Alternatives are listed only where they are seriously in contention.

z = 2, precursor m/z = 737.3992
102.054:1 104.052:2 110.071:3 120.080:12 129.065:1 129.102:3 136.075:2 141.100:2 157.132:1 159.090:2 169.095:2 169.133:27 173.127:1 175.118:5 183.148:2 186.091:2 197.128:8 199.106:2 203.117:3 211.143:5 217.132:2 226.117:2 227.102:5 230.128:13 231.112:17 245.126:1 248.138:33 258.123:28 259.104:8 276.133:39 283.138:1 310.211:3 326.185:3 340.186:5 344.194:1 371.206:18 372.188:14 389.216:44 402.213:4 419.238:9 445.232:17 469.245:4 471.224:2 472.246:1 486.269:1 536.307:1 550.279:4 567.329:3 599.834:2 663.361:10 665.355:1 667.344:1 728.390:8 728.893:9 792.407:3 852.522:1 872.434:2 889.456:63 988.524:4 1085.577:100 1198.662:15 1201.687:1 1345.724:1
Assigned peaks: 102.054 -> imm(E), 104.052 -> imm(M), 120.080 -> imm(F), 169.133 -> int(PV-CO), 175.118 -> y1+, 183.148 -> int(LP-CO), 197.128 -> int(PV), 199.106 -> int(PE-CO), 211.143 -> int(LP), 217.132 -> int(PF-CO), 227.102 -> int(PE), 245.126 -> int(PF), 248.138 -> a2+, 258.123 -> b2-H2O+, 259.104 -> b2-NH3+, 276.133 -> b2+, 310.211 -> int(LPV), 340.186 -> int(PEL), 371.206 -> b3-H2O+, 372.188 -> b3-NH3+, 389.216 -> b3+, 402.213 -> y3-NH3+, 419.238 -> y3+, 445.232 -> y7++, 469.245 -> b4-NH3+, 471.224 -> int(PELM), 486.269 -> b4+, 536.307 -> int(PVPEL), 550.279 -> y4+, 567.329 -> b5-H2O+, 599.834 -> y10++, 663.361 -> y5+, 667.344 -> int(PVPELM), 728.390 -> precursor-H2O++, 728.893 -> precursor-H2O++ isotope, 792.407 -> y6+, 872.434 -> y7-NH3+, 889.456 -> y7+, 988.524 -> y8+, 1085.577 -> y9+, 1198.662 -> y10+, 1345.724 -> y11+
Best match: QFLPVPELMPFR - 99%
Mods: none
Monoisotopic mass: 1472.7850 Da
Matched intensity: 89%
Protein match: DNA-dependent protein kinase catalytic subunit (PRKDC, P78527)
Protein positions: 3951-3962
Order not shown by the fragments: P10-F11

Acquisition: The biological source of the sample is Homo sapiens. Ion dissociation was performed by HCD.